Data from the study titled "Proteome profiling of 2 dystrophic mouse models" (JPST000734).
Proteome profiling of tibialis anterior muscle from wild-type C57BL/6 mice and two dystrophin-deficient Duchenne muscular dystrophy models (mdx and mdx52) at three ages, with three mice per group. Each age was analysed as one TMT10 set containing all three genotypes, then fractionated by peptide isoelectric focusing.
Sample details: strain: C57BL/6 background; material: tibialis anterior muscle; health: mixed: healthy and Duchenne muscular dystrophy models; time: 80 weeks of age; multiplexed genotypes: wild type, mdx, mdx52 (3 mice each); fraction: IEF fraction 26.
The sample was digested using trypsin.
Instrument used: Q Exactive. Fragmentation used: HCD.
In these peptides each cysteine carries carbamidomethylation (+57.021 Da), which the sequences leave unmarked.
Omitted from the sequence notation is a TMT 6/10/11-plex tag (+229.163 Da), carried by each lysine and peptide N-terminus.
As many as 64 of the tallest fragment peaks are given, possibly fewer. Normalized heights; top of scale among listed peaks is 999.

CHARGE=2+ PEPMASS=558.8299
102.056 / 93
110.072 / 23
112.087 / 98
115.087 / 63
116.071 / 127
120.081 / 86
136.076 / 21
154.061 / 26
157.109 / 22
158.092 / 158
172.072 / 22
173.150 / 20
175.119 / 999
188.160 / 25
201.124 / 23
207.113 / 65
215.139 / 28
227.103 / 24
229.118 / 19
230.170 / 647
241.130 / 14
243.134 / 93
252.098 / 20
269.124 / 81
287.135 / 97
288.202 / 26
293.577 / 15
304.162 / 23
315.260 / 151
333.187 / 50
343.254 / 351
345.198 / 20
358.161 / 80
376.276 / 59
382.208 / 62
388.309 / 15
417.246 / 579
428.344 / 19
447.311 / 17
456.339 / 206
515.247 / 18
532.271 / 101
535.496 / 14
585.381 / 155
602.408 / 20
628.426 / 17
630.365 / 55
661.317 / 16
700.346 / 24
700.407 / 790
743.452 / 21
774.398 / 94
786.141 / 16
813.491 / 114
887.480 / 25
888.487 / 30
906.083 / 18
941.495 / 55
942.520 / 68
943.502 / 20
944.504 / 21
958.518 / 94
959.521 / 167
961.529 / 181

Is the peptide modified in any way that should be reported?
No, none to report.

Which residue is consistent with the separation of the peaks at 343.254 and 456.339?
Gap 113.085: leucine or isoleucine (L/I), residue mass 113.084.

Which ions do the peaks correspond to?
| m/z | ion |
|---|---|
| 175.119 | y1+ |
| 700.407 | b4+ |
| 230.170 | whole tag |
| 417.246 | y3+ |
| 343.254 | b1+ |
| 456.339 | b2+ |
| 158.092 | y1-NH3+ |
| 585.381 | b3+ |
| 315.260 | a1+ |
| 813.491 | b5+ |
| 532.271 | y4+ |
| 112.087 | immonium R-NH3 |
| 287.135 | y2-NH3+ |
| 774.398 | y6+ |
| 102.056 | immonium E |
| 243.134 | int LE |
| 358.161 | int LED |
| 215.139 | int LE-CO |
| 201.124 | int DL-CO |
| 304.162 | y2+ |
| 157.109 | y1-H2O+ |
| 428.344 | a2+ |
| 229.118 | int DL |
| 515.247 | y4-NH3+ |
| 661.317 | y5+ |

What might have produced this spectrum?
{"LLEDLER": 0.98}